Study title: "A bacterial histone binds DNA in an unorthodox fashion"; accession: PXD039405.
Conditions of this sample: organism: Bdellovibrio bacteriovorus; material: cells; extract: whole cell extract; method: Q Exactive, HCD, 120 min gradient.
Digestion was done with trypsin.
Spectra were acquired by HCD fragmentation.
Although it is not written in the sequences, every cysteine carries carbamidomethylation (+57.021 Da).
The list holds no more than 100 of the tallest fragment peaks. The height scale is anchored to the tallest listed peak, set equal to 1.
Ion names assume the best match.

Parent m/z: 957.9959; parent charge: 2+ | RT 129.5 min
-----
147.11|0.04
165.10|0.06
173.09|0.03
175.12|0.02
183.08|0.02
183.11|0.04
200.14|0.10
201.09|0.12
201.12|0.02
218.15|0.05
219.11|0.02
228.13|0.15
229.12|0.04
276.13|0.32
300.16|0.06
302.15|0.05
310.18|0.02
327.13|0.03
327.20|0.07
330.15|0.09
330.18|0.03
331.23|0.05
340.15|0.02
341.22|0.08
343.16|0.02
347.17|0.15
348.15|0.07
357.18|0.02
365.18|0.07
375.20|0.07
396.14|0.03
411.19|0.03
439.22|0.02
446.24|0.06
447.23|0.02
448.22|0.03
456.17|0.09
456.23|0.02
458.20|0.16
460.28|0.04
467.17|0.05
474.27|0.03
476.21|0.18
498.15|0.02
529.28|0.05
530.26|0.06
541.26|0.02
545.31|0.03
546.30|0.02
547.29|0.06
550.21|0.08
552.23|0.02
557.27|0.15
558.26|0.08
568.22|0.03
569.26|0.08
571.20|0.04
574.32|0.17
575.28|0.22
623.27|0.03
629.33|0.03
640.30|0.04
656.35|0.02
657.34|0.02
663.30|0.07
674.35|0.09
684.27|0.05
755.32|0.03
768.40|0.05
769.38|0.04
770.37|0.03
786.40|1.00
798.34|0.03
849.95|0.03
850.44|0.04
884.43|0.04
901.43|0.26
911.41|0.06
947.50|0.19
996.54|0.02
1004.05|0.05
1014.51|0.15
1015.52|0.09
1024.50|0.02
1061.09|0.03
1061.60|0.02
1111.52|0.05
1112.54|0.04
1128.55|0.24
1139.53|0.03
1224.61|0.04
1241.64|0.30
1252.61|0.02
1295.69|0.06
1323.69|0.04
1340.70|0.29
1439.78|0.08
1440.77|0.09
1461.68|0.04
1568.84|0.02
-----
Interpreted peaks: 147.11 y1, 173.09 a2, 183.08 b2-H2O, 200.14 y2-H2O, 201.09 b2, 201.12 y2-NH3, 218.15 y2, 219.11 int AF, 228.13 int QV, 229.12 int LD, 276.13 int FQ, 327.13 int PDN, 327.20 int QVV, 330.15 b3-H2O, 331.23 y3, 341.22 int LNL, 343.16 int NLD, 347.17 int AFQ, 348.15 b3, 357.18 int NEL, 375.20 int FQV, 446.24 int AFQV, 448.22 a4, 456.17 int PDNE, 458.20 b4-H2O, 460.28 y4, 474.27 int FQVV, 476.21 b4, 547.29 a5, 557.27 b5-H2O, 569.26 int PDNEL, 574.32 y5, 575.28 b5, 640.30 int PDNELA, 656.35 b6-H2O, 674.35 b6, 786.40 y7, 901.43 y8, 1014.51 y9, 1111.52 y10-NH3, 1128.55 y10, 1224.61 y11-NH3, 1241.64 y11, 1323.69 y12-NH3, 1340.70 y12, 1439.78 y13, 1440.77 y13 isotope
Call: EAFQVVLNLDPDNELAK, 0.99
Elemental formula: C85H135N21O29 | Precursor mass error: +2.0 ppm | Intensity explained: 72% | Cleavages seen: 14 of 16 | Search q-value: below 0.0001 | Precursor neutral mass: 1913.977 Da